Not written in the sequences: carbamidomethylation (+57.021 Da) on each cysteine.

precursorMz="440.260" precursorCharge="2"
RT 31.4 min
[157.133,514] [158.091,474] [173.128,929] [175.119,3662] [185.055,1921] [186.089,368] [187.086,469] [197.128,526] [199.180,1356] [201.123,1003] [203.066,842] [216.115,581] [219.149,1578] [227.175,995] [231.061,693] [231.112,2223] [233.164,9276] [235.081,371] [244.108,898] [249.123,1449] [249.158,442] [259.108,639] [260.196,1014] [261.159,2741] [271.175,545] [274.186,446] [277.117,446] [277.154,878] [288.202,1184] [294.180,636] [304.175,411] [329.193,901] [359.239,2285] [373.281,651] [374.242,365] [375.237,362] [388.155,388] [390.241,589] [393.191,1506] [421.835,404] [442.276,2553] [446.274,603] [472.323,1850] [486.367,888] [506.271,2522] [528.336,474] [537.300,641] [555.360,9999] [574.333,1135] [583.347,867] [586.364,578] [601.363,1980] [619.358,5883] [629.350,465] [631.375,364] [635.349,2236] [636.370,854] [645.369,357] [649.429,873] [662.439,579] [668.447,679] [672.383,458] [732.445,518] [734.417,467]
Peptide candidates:
- FILLAM[Oxidation]R	confident, 99%
PTMs: oxidation on M6 | Formula: C41H70N10O9S | Calculated mass: 878.5048 Da | Backbone bonds with an ion: 5 of 6 | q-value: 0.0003 | Measured neutral mass: 878.505 Da | Order not fixed by the main ion series: A5-M6
What each peak is: {"175.119": "y1", "393.191": "y3", "506.271": "y4", "619.358": "y5", "732.445": "y6", "261.159": "b2", "374.242": "b3", "158.091": "y1-NH3", "329.193": "y3-CH4SO", "442.276": "y4-CH4SO", "555.360": "y5-CH4SO", "668.447": "y6-CH4SO", "233.164": "a2"}

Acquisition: Species sampled: Nicotiana benthamiana. Sample details: material: leaf; treatment: biotin labelling; time: 2 h; extract: streptavidin enrichment of biotinylated proteins. The peptides result from digestion with trypsin. Acquisition details: instrument Q Exactive, fragmentation HCD.